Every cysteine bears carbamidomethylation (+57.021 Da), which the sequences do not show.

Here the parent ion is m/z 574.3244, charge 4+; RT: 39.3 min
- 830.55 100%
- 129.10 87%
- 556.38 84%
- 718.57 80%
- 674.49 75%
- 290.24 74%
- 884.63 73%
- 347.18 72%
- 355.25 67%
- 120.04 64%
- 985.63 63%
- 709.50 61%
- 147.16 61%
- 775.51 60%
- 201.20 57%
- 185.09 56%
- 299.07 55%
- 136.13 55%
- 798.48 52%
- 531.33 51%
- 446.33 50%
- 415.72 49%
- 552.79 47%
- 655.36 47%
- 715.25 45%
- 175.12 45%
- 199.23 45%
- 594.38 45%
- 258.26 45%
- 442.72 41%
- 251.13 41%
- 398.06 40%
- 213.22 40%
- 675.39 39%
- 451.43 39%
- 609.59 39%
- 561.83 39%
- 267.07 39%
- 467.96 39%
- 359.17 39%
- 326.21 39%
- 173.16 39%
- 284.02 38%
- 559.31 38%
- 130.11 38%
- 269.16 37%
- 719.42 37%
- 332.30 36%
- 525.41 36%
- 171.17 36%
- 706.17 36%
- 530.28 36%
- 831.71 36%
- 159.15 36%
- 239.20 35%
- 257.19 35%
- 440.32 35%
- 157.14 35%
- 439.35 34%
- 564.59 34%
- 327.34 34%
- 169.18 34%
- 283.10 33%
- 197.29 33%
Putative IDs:
1. KILIGSSCSLLHTPIDLVAEK | 0.99
Formula: C102H176N26O31S | Error: -1.3 ppm | Intensity explained: 28%
Ions assigned:
147.16	y1
347.18	y3
355.25	b3
446.33	y4
525.41	b5
530.28	b10(2+)
559.31	y5
561.83	y10(2+) or y15(3+)
655.36	b12(2+)
674.49	y6
675.39	y6 13C
706.17	b13(2+)
718.57	y13(2+)
798.48	y14(2+)
884.63	y8
985.63	y9

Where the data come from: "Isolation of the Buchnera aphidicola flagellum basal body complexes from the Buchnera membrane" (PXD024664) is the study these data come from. organism=Buchnera aphidicola str. APS (Acyrthosiphon pisum). Sample details: strain: APS (symbiont of Acyrthosiphon pisum); material: Buchnera cells isolated from pea aphids; host: Acyrthosiphon pisum line LSR1, 4th instar. The digestion used trypsin. Instrument for these spectra: Orbitrap Fusion. Fragment tolerance: 0.5 m/z.